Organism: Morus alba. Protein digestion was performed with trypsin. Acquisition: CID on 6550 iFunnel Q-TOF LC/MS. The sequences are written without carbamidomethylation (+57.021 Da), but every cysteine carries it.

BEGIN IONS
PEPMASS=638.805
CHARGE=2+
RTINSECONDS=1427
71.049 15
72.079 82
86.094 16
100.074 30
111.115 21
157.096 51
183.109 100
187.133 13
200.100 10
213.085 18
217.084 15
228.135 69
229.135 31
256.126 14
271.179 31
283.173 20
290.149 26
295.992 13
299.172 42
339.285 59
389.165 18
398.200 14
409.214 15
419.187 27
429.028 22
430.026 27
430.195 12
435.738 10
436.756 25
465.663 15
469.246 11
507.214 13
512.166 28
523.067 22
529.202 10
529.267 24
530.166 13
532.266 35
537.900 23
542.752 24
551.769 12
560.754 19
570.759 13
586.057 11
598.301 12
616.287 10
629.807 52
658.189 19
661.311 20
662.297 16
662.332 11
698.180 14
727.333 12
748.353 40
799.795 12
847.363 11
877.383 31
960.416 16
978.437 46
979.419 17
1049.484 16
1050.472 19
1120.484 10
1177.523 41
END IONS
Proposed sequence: VGAATESELEDR
Match confidence: 99%
Modified residues: none
Molecular formula: C51H85N15O23
Calculated monoisotopic mass: 1275.5943 Da
Matched intensity: 46%
Backbone bonds with an ion: 10 of 11
Order not fixed by the main ion series: D11-R12
Marked peaks: imm(V) = 72.08, b(3) = 228.14, precursor-H2O²⁺ = 629.81, b(2) = 157.10, y(8) = 978.44, b(4) = 299.17, y(11) = 1177.52, y(6) = 748.35, y(4) = 532.27, y(7) = 877.38, y(3) = 419.19, y(2) = 290.15, b(6) = 529.27, y(5) = 661.31, y(10)²⁺ = 560.75, int ATES = 389.17, y(8)-H2O = 960.42, y(9) = 1049.48, imm(L/I) = 86.09, b(8)-H2O = 727.33, y(7)-H2O²⁺ = 430.20, b(7) = 616.29